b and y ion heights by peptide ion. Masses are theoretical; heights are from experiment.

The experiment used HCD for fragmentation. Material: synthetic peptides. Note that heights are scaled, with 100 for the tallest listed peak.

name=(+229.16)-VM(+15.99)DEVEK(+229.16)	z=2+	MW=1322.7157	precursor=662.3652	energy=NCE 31
329.239 49 (b1)
376.276 55 (y1)
476.274 8 (b2)
505.318 14 (y2)
591.301 72 (b3)
604.387 32 (y3)
720.344 11 (b4)
733.429 100 (y4)
819.412 8 (b5)
848.456 16 (y5)
948.455 24 (b6)
995.492 30 (y6)

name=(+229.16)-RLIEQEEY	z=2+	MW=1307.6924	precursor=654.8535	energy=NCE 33
182.081 28 (y1)
311.124 5 (y2)
371.245 18 (b4(2+))
386.271 7 (b1)
435.274 16 (b5(2+))
499.795 58 (b6(2+))
564.317 100 (b7(2+))
612.439 6 (b3)
741.482 15 (b4)
998.583 14 (b6)
1127.626 8 (b7)

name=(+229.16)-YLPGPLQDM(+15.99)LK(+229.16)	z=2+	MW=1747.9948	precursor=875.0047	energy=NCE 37
376.276 20 (y1)
393.234 100 (b1)
489.360 10 (y2)
506.318 66 (b2)
545.312 2 (y7(2+))
603.370 2 (b3)
622.350 5 (y9(2+))
636.395 6 (y3)
660.392 9 (b4)
751.422 3 (y4)
870.529 4 (b6)
879.481 2 (y5)
998.587 3 (b7)
1089.618 2 (y7)
1113.614 7 (b8)
1146.639 2 (y8)
1243.692 7 (y9)

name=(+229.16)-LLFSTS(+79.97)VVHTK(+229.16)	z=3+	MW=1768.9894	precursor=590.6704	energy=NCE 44
307.695 18 (y3(2+))
343.254 35 (b1)
376.276 77 (y1)
456.338 52 (b2)
477.323 100 (y2)
603.407 39 (b3)
614.382 37 (y3)
690.439 32 (b4)
713.451 10 (y4)